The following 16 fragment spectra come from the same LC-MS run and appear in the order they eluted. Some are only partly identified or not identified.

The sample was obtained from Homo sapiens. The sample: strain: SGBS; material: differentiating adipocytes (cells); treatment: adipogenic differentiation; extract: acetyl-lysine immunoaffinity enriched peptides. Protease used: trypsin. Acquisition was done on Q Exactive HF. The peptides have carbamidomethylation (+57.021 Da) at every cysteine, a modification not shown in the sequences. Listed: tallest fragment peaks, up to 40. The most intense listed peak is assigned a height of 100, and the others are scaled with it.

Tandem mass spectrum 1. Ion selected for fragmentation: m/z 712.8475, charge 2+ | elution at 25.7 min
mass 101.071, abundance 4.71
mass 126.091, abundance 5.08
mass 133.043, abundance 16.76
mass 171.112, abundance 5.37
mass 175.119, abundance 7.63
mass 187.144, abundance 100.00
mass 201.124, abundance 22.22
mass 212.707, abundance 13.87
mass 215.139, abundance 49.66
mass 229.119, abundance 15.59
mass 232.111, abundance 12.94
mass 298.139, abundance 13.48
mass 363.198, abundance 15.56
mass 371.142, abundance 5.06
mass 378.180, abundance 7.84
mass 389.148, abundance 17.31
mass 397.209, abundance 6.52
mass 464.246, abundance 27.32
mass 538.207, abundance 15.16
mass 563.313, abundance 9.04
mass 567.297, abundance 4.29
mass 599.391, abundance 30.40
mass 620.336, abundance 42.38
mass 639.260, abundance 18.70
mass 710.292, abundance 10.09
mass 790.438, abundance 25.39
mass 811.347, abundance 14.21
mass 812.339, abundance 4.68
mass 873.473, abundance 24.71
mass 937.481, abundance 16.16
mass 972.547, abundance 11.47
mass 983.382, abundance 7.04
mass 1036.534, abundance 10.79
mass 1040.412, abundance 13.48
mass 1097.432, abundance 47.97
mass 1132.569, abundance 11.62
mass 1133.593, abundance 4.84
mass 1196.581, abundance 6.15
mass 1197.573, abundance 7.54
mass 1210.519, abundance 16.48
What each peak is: y1 +R 175.119; y3 +ST 363.198; y4 +T 464.246; y5 +V 563.313; y6 +G 620.336; y7 +K(ac) 790.438; y8 +M(ox) 937.481; y9 +V 1036.534; y10 +C 1196.581; b2 +VE 229.119; b3 +C 389.148; y8-CH4SO 873.473; y9-CH4SO 972.547; y10-CH4SO 1132.569; b3-H2O 371.142; a2 201.124; imm(K(ac)-NH3) 126.091; imm(C(cam)) 133.043
Match: VECVM(ox)K(ac)GVTSTR
How sure: 99%
Competing matches: none
Modified residues: oxidation on M5 and acetylation on K6; Backbone bonds with an ion: 9 of 11; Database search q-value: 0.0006; Protein: Fatty acid-binding protein, adipocyte (FABP4, P15090); Protein positions: 116-127; Measured neutral mass: 1423.680 Da

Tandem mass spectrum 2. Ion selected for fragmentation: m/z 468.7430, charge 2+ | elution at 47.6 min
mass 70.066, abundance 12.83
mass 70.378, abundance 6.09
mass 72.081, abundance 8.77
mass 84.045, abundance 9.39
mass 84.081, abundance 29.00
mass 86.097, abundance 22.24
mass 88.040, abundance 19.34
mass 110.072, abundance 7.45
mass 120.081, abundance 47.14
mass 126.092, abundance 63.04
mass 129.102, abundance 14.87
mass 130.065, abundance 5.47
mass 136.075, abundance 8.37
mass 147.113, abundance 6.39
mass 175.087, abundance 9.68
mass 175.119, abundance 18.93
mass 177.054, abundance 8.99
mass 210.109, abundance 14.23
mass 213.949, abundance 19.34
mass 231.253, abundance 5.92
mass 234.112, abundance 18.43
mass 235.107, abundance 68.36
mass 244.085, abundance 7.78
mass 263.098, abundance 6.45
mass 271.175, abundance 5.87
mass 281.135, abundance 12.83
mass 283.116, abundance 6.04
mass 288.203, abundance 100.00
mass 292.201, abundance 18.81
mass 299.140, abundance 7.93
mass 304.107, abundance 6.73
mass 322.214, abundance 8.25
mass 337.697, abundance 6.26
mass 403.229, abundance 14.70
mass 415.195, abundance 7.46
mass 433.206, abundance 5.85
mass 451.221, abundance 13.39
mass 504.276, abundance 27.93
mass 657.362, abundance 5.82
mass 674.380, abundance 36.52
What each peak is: y1 +R 175.119; y2 +L 288.203; y3 +D 403.229; y4 +T 504.276; y5 +K(ac) 674.380; y5^2 337.697; b2 +DF 263.098; b3 +K(ac) 433.206; y2-NH3 271.175; y5-NH3 657.362; b3-H2O 415.195; a1 88.040; a2 235.107; imm(L/I) 86.097; imm(F) 120.081; imm(K(ac)-NH3) 126.092
Match: DFK(ac)TDLR
How sure: 99%
Competing matches: none
Modified residues: acetylation on K3; Backbone bonds with an ion: 5 of 6; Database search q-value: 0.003; Measured neutral mass: 935.471 Da

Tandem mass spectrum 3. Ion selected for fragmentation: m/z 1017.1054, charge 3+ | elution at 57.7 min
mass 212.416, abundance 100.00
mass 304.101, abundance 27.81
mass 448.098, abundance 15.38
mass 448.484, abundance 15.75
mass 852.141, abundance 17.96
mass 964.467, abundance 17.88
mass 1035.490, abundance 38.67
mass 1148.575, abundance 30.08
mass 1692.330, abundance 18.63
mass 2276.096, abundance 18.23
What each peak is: y10 964.467; y11 +A 1035.490; y12 +L 1148.575
Match: EDEK(ac)GDDVDDPENQNSALADTDASGGLTK isolated at M+1
How sure: 50%
Competing matches: something unlisted 50%
Measured neutral mass: 3048.294 Da (M+1 peak)

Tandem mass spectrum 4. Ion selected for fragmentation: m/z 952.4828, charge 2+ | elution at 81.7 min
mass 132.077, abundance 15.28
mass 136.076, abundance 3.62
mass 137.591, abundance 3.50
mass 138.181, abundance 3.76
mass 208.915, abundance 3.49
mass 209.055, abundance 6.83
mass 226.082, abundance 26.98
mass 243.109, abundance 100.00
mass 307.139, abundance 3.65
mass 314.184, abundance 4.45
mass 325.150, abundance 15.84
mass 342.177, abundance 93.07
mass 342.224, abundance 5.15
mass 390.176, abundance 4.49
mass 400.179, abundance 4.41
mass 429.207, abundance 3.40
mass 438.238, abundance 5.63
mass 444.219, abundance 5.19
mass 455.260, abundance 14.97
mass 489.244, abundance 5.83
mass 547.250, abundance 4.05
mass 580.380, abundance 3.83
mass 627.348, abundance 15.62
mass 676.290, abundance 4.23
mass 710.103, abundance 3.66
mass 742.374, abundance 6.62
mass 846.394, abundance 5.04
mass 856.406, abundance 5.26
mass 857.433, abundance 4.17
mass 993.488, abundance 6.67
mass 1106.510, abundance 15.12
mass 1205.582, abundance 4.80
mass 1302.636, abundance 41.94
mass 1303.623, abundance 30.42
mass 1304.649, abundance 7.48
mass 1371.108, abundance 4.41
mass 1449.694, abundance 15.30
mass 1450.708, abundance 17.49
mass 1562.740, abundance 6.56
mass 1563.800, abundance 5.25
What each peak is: y4 627.348; y5 +D 742.374; y6 +N 856.406; y8 +SY 1106.510; y9 +V 1205.582; y10 +P 1302.636; y11 +F 1449.694; b2 +NQ 243.109; b3 +V 342.177; b4 +I 455.260; b2-NH3 226.082; b3-NH3 325.150; b4-NH3 438.238; a3 314.184; internal NDK(ac) 400.179; internal NDK(ac)F 547.250; internal PVSYND 676.290; imm(Y) 136.076; y11+i 1450.708
Match: NQVIFPVSYNDK(ac)FYK
How sure: 65%
Competing matches: NQVIFPVSYNDKFYK(ac) 30%
Too few site-determining ions to place the modification firmly.
Protein: N-alpha-acetyltransferase 50 (NAA50, Q9GZZ1); Protein positions: 23-37; Measured neutral mass: 1902.951 Da

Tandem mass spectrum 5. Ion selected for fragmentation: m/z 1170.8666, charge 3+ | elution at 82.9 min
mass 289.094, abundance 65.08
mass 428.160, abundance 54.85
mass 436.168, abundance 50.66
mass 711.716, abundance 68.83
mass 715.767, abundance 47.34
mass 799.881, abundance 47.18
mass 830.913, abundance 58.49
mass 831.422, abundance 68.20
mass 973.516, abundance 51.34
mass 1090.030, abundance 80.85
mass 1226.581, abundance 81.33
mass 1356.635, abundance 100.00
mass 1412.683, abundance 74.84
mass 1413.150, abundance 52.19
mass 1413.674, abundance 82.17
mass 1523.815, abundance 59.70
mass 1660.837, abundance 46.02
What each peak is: y16^2 831.422; y21^2 1090.030; y23^2 +CL 1226.581; y25^2 +EM 1356.635; y26^2 +I 1413.150; internal CQF 436.168
Match: YSCQFIEMCLMVTADHGPAVSGAHN(deam)TIICAR
How sure: 45%
Competing matches: something unlisted 55%
Measured neutral mass: 3509.578 Da

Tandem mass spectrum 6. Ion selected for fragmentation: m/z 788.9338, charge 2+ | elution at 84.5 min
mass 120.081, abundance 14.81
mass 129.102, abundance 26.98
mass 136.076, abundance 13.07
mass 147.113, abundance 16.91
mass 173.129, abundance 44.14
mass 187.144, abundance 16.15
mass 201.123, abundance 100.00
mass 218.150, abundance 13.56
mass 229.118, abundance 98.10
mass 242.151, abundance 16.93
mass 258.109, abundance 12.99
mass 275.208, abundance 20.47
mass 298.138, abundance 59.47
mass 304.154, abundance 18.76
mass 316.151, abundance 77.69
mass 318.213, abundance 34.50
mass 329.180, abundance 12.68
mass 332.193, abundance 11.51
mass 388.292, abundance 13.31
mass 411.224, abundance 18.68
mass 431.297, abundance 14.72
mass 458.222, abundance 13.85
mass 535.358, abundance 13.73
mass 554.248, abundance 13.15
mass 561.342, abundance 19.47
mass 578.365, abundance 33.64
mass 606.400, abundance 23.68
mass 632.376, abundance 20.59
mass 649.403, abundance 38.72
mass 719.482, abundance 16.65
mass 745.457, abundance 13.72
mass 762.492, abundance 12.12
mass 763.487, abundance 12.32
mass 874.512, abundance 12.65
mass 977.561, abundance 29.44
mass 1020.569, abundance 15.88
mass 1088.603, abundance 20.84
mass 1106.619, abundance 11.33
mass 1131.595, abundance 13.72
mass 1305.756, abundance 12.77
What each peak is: y1 +K 147.113; y2 +K(carb) 318.213; y3 +L 431.297; y4 +F 578.365; y5 +A 649.403; y6 +I 762.492; y8 +EE 1020.569; b2 +VE 229.118; b3 +S 316.151; y1-H2O 129.102; y4-NH3 561.342; y5-NH3 632.376; y6-NH3 745.457; y9-NH3 1131.595; b3-H2O 298.138; b4-H2O 411.224; a2 201.123; internal LQ 242.151; internal QE 258.109; internal SLQ 329.180; internal ESLQ 458.222; imm(F) 120.081
Match: VESLQEEIAFLK(carb)K
How sure: 90%
Competing matches: none
Modified residues: carbamylation on K12; Backbone bonds with an ion: 9 of 12; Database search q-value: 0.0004; Protein: Vimentin (VIM, P08670); Protein positions: 224-236; Measured neutral mass: 1575.853 Da

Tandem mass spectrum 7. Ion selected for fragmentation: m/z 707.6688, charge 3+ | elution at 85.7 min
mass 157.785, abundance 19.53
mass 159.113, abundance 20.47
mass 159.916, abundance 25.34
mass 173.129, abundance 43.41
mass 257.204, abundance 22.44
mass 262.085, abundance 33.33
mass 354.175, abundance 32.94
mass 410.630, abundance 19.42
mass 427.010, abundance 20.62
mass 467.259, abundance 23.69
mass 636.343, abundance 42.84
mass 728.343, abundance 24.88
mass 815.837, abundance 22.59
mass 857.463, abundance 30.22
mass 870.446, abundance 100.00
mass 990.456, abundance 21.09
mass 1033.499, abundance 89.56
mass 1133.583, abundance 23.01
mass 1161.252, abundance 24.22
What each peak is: y5 636.343; y7 +YA 870.446; y8 +Y 1033.499; b2 +TC 262.085; b7 728.343; internal PGAQ 354.175; internal PGAQL 467.259
Match: TCPGAQLCTVYYASLNFR
How sure: 90%
Competing matches: none
Modified residues: only the fixed ones; Backbone bonds with an ion: 5 of 17; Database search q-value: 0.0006; Protein: Fatty acid synthase (FASN, P49327); Protein positions: 1557-1574; Measured neutral mass: 2119.985 Da

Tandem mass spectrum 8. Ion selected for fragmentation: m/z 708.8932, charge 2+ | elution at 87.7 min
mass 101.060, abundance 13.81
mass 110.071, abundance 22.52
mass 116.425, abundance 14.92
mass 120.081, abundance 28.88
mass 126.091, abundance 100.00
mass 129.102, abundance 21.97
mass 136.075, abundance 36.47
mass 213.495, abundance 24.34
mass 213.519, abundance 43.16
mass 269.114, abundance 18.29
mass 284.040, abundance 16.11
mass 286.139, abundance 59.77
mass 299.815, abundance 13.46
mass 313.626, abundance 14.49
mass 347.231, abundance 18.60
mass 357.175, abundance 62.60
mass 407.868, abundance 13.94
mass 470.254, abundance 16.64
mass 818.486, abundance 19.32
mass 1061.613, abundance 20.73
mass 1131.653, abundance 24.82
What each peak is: y3 +SLK 347.231; y7 818.486; y10 +ALE 1131.653; b2 +DK(ac) 286.139; b3 +A 357.175; b4 +L 470.254; y1-H2O 129.102; b2-NH3 269.114; imm(K(ac)-NH3) 126.091
Match: DK(ac)ALELNMLSLK
How sure: 85%
Competing matches: something unlisted 15%
Modified residues: acetylation on K2; Backbone bonds with an ion: 5 of 11; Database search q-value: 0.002; Protein: Phosphoserine aminotransferase (PSAT1, Q9Y617); Protein positions: 322-333; Measured neutral mass: 1415.772 Da

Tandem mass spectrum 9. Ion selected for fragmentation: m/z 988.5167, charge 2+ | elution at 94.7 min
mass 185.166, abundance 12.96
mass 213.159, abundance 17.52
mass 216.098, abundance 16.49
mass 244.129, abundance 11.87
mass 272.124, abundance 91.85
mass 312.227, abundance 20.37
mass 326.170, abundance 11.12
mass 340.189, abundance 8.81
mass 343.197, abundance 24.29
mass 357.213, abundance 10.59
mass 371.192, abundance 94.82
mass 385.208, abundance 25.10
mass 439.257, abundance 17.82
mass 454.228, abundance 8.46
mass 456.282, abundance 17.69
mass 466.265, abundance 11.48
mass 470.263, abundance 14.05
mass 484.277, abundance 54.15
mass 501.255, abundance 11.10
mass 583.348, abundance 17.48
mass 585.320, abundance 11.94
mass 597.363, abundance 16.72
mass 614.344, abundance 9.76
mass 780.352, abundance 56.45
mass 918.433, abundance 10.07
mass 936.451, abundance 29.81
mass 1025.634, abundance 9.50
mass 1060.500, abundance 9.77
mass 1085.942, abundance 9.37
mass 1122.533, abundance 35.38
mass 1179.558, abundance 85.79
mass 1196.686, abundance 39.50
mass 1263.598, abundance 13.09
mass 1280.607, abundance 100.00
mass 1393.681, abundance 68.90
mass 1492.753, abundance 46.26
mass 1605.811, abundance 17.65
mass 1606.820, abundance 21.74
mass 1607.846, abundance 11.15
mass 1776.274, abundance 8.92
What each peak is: y8 780.352; y9 +R 936.451; y10 +W 1122.533; y11 +G 1179.558; y12 +T 1280.607; y13 +L 1393.681; y14 +V 1492.753; y15 +I 1605.811; b3 +GDV 272.124; b4 +V 371.192; b5 +I 484.277; b6 +V 583.348; b11 1196.686; y2-H2O 216.098; y9-H2O 918.433; b5-H2O 466.265; a3 244.129; a4 343.197; a5 456.282; internal VI-CO 185.166; internal VI 213.159; internal VVI 312.227; internal TGWR 501.255; y15+i 1606.820
Match: GDVVIVLTGWRPGSGFTNT
How sure: 99%
Competing matches: none
Modified residues: none; Backbone bonds with an ion: 9 of 18; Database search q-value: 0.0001; Protein: Pyruvate kinase PKM (PKM, P14618); Protein positions: 506-524; Measured neutral mass: 1975.019 Da

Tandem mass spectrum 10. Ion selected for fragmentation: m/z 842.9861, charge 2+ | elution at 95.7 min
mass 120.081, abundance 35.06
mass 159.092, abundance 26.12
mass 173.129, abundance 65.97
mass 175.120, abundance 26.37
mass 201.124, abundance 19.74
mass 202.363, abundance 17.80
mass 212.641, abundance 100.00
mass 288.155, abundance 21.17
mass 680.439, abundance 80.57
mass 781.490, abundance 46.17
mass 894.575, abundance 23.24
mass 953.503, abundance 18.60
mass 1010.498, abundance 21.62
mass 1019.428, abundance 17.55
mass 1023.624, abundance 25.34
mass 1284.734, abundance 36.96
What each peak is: y1 +R 175.120; y6 680.439; y7 +T 781.490; y8 +I 894.575; y9 +E 1023.624; y12 +GGF 1284.734; b2 +TV 201.124; b3 +S 288.155; a2 173.129; imm(F) 120.081
Match: TVSLGGFEITPPVVLR
How sure: 99%
Competing matches: none
Modified residues: none; Backbone bonds with an ion: 8 of 15; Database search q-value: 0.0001; Protein: Nucleophosmin (NPM1, P06748); Protein positions: 86-101; Measured neutral mass: 1683.958 Da

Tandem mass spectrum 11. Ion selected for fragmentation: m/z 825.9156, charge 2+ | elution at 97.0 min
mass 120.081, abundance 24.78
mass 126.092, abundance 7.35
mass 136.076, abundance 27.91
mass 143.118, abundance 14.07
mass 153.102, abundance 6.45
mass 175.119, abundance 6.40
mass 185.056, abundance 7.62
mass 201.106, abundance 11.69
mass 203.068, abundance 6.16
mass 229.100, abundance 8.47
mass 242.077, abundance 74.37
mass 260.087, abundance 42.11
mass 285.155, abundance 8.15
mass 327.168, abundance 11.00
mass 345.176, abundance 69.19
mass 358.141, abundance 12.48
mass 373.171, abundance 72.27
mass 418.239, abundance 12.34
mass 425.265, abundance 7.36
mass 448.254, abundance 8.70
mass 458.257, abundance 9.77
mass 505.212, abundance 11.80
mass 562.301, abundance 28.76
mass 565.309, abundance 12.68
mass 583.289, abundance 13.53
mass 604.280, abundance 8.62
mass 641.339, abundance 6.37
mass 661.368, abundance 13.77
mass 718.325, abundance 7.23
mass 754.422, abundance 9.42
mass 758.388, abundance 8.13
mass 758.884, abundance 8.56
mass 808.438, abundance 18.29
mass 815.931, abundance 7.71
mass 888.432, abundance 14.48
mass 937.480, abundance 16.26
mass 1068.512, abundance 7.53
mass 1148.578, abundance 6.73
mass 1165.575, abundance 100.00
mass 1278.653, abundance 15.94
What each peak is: y3 +K(ac)MK 448.254; y4 +N 562.301; y5 +V 661.368; y6 +F 808.438; y7 +E 937.480; y8 +M 1068.512; y9 +P 1165.575; y9^2 583.289; y10 +I 1278.653; b2 +DS 203.068; b3 +G 260.087; b4 +I 373.171; b2-H2O 185.056; b3-H2O 242.077; a4 345.176; internal PM-CO 201.106; internal PM 229.100; internal NK(ac) 285.155; internal PME 358.141; internal PMEF 505.212; internal PMEFV 604.280; internal PMEFVN 718.325; imm(F) 120.081; imm(K(ac)-NH3) 126.092; imm(K(ac)) 143.118
Match: DSGIIPMEFVNK(ac)MK
How sure: 85%
Competing matches: DSGIIPMEFVNKMK(ac) 15%
Too few site-determining ions to place the modification firmly.
Modified residues: acetylation on K12; Backbone bonds with an ion: 10 of 13; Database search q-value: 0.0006; Protein: ATP-citrate synthase (ACLY, P53396); Protein positions: 951-964; Measured neutral mass: 1649.817 Da

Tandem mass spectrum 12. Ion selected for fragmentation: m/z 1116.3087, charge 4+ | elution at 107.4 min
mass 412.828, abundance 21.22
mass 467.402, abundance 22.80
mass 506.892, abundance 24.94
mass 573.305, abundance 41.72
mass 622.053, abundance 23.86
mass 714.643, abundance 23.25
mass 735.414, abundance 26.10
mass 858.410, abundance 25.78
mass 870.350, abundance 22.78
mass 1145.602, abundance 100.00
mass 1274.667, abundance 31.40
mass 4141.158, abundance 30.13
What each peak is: y6 735.414; y10 1145.602; y10^2 573.305; b7 870.350; b15^2 858.410
Match: VHCLNMDSLSFQLGLYLSPHFLQASNTIEPGQQSFVQVR isolated at M+1
How sure: 55%
Competing matches: something unlisted 45%
Measured neutral mass: 4461.206 Da (M+1 peak)

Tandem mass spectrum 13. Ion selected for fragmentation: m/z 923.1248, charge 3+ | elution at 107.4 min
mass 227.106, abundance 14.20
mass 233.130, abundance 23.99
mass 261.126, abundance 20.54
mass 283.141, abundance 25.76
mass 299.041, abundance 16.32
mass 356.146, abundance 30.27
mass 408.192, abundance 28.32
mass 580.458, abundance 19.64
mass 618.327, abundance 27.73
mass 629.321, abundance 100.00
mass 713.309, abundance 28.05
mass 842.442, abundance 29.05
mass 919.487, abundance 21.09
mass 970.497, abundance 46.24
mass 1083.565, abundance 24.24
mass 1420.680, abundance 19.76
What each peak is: y5 629.321; y7 +NV 842.442; y8 +Q 970.497; y9 +I 1083.565; internal PY-CO 233.130; internal PY 261.126; internal PEE 356.146; internal PYF 408.192; internal PYFPI 618.327
Match: EK(ac)PYFPIPEEYTFIQNVPLEDR isolated at M+1
How sure: 60%
Competing matches: something unlisted 40%
Measured neutral mass: 2766.353 Da (M+1 peak)

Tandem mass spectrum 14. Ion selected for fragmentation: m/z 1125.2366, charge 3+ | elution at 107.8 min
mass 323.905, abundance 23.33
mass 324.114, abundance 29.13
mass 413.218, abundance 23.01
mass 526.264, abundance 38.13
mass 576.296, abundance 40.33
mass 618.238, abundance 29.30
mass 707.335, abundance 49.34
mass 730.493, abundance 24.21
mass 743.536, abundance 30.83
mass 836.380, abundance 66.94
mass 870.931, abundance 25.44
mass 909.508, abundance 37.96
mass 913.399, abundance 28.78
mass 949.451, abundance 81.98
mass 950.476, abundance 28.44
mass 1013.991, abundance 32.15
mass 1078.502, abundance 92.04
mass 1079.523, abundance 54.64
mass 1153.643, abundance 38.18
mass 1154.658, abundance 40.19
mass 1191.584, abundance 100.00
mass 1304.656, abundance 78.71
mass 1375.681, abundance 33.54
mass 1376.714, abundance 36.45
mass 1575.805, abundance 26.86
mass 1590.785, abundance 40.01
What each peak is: y5 576.296; y6 +M 707.335; y7 +E 836.380; y8 +L 949.451; y9 +E 1078.502; y10 +L 1191.584; y11 +L 1304.656; y12 +A 1375.681; y14 +SQ 1590.785; internal PDEFE 618.238
Match: IVK(ac)PNGEKPDEFESGISQALLELEMNSDLK isolated at M+1
How sure: 50%
Competing matches: IVKPNGEK(ac)PDEFESGISQALLELEMNSDLK isolated at M+1 35%
Too few site-determining ions to place the modification firmly.
Protein: Small ribosomal subunit protein eS7 (RPS7, P62081); Protein positions: 8-37; Measured neutral mass: 3372.688 Da (M+1 peak)

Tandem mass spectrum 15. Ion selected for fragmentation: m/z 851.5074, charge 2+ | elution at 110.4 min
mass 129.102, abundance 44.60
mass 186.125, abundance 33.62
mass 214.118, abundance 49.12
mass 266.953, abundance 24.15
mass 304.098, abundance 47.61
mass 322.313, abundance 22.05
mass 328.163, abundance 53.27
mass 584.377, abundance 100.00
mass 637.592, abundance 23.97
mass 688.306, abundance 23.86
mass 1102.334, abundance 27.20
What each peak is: y5 584.377; b2 +NV 214.118; b3 +N 328.163; y1-H2O 129.102; a2 186.125
Match: NVNVFK(ac)FIIPQIVK isolated at M+1
How sure: 55%
Competing matches: something unlisted 45%
Measured neutral mass: 1701.000 Da (M+1 peak)

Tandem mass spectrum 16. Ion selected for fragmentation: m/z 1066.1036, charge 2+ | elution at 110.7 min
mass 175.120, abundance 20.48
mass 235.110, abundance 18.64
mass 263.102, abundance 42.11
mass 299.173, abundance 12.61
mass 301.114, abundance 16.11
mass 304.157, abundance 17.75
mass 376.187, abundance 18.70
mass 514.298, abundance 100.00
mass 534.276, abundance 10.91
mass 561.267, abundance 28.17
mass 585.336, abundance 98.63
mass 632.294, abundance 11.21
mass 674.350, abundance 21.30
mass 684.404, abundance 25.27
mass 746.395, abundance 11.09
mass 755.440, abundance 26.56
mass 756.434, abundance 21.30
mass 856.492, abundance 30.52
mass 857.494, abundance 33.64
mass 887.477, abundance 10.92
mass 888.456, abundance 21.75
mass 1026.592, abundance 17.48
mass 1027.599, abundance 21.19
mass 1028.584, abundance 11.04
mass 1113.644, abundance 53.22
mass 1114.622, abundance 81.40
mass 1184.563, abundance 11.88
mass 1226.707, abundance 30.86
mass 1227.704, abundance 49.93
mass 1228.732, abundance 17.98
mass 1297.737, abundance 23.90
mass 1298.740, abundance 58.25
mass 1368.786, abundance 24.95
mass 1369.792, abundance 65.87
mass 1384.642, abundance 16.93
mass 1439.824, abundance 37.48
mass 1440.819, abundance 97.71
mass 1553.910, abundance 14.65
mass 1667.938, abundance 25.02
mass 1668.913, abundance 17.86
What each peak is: y8 887.477; y13-NH3 1368.786; y13-H2O^2 684.404; b13-NH3 1297.737; b13-NH3+i 1298.740; y13-NH3+i 1369.792
Match: NVGVEVFSLGIKAADAKELK(ac) isolated at M+1
How sure: 55%
Competing matches: VNGKSLSVATVTRSQSLNIR isolated at M+1 15%; something unlisted 30%
Measured neutral mass: 2130.193 Da (M+1 peak)